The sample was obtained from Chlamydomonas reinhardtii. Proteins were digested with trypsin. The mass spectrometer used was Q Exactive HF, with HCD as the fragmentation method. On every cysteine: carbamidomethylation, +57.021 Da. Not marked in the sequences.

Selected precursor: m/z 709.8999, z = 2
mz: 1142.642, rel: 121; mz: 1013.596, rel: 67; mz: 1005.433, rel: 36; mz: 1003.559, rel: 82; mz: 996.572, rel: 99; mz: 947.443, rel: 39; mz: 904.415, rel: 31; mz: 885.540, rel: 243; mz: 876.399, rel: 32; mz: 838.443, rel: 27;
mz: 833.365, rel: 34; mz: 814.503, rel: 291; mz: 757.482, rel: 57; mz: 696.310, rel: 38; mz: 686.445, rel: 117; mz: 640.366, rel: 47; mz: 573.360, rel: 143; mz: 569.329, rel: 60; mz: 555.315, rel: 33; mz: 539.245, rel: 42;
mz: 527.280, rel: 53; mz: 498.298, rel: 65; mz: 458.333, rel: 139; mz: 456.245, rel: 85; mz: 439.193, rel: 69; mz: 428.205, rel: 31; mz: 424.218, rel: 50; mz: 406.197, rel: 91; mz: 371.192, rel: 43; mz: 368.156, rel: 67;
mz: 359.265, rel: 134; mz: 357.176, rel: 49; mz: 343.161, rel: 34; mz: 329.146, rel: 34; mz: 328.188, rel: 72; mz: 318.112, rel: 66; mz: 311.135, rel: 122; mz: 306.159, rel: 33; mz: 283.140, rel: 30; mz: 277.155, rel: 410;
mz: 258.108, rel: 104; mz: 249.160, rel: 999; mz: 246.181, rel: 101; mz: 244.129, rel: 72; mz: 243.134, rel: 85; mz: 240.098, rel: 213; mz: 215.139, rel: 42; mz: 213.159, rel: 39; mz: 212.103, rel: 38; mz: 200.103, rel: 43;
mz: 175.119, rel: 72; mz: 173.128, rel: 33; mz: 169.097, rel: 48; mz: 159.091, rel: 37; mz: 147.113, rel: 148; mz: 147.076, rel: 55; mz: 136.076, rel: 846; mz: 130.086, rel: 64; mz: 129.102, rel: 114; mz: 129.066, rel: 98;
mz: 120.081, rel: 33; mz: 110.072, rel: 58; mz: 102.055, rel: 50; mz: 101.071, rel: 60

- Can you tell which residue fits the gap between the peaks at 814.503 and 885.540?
  The spacing comes out at 71.037. That corresponds to alanine (A), residue mass 71.037.

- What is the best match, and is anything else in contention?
  YLEQAGAIDVLVK (99%)

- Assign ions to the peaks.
  y1: 147.113
y2: 246.181
y3: 359.265
y4: 458.333
y5: 573.360
y6: 686.445
y7: 757.482
y8: 814.503
y9: 885.540
y10: 1013.596
y11: 1142.642
b2: 277.155
b3: 406.197
y1-H2O: 129.102
y1-NH3: 130.086
y10-NH3: 996.572
y10-H2O 2+: 498.298
a2: 249.160
AG internal: 129.066
QA internal: 200.103
VL internal: 213.159
LE-CO internal: 215.139
EQ-H2O internal: 240.098
LE internal: 243.134
EQ internal: 258.108
EQA-H2O internal: 311.135
IDV internal: 328.188
EQA internal: 329.146
GAID internal: 357.176
LEQ internal: 371.192
imm(Q): 101.071
imm(E): 102.055
imm(Y): 136.076

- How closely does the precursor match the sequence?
  The theoretical value, m/z 709.8981, yields a relative error of +2.5 ppm.

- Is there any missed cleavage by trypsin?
  Missed sites: 0.

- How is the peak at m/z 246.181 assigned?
  The m/z 246.181 peak is y2, meaning the last 2 residues (VK), charge 1+.